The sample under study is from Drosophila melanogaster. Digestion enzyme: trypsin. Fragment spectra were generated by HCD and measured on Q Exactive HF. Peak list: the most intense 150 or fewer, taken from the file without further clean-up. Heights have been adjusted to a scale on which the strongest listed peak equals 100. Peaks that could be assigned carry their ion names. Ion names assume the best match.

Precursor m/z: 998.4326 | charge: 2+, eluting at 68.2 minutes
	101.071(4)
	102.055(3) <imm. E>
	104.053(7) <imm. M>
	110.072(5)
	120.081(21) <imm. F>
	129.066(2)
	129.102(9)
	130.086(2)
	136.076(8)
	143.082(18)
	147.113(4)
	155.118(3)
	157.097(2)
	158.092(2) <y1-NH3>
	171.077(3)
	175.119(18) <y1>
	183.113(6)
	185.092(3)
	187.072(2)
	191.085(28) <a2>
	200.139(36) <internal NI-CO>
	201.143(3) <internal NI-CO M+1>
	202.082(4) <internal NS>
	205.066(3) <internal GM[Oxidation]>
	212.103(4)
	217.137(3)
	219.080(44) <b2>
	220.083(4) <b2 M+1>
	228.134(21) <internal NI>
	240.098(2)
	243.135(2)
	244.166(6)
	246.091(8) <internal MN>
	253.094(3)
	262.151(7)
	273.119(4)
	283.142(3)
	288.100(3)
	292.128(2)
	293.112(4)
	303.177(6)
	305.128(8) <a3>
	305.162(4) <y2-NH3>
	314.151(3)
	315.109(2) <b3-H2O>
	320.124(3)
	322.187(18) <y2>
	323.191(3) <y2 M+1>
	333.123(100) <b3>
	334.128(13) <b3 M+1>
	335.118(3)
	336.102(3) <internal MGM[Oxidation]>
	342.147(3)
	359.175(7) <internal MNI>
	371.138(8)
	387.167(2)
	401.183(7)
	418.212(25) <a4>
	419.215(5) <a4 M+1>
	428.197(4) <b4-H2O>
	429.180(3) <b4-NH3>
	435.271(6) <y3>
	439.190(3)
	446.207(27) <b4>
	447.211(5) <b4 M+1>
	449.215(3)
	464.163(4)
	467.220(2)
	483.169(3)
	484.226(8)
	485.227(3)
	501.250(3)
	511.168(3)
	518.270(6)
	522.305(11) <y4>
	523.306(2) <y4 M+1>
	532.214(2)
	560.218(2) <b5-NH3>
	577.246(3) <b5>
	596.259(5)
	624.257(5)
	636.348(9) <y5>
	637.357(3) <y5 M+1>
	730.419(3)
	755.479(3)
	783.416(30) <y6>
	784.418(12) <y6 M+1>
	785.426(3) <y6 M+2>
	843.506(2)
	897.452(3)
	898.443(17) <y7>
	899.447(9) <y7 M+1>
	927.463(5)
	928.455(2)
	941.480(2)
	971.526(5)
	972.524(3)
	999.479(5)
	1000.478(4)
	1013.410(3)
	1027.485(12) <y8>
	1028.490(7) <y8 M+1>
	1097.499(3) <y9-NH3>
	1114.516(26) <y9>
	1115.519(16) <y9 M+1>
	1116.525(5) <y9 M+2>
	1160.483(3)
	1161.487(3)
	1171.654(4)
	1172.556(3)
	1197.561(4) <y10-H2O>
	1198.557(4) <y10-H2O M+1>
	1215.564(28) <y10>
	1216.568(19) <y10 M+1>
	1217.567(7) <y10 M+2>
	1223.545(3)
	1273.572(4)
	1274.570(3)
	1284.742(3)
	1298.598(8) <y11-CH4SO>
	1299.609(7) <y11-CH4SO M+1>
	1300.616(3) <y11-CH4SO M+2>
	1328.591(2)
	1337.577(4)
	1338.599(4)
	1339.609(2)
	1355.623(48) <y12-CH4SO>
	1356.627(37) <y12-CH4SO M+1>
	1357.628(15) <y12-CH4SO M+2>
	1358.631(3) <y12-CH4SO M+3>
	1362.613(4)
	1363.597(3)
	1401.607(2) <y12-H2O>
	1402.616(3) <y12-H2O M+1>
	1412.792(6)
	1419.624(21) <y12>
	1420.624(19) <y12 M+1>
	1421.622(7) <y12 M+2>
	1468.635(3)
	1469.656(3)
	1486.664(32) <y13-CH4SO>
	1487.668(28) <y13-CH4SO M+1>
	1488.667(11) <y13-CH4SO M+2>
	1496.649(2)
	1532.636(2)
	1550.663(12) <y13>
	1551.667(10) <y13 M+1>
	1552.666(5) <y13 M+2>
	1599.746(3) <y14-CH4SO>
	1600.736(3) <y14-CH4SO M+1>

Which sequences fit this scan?
- SMNIMGM[Oxidation]TSEDFNSIFR (0.99)

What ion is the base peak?
The m/z 333.123 peak is b3, meaning the first 3 residues (SMN), charge 1+.

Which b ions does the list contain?
b2, b3, b4 and b5.

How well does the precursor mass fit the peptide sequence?
Calculated m/z 998.4341 implies an error of -1.5 ppm.